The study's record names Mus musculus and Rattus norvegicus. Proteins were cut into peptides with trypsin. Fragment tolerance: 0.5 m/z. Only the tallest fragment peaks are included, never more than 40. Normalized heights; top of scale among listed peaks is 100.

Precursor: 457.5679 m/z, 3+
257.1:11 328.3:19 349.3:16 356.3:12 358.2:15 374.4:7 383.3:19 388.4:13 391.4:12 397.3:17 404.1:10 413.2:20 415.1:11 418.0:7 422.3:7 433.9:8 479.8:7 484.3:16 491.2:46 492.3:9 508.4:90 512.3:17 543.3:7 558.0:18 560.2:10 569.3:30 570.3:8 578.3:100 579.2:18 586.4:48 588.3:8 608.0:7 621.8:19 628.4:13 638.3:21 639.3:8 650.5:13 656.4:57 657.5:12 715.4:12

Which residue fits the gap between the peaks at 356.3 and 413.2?
The step is 56.9; glycine (G) has residue mass 57.0 and matches it.

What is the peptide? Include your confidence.
RAGAGVGSHSSTQR
Match confidence: 99%

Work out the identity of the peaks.
578.3 y_5 | 508.4 y_10++ | 656.4 b_8 | 491.2 y_4 | 569.3 b_7 | 413.2 b_5 | 328.3 a_4 | 579.2 y_5 iso1 | 512.3 b_6 | 397.3 b_9++ | 484.3 b_11++ or a_6 | 358.2 y_6++ | 388.4 b_9-H2O++ | 715.4 y_6 | 356.3 b_4 | 657.5 b_8 iso1 | 257.1 a_3 or b_6++ | 492.3 y_4 iso1 | 570.3 b_7 iso1 | 479.8 y_9++ | 608.0 y_13++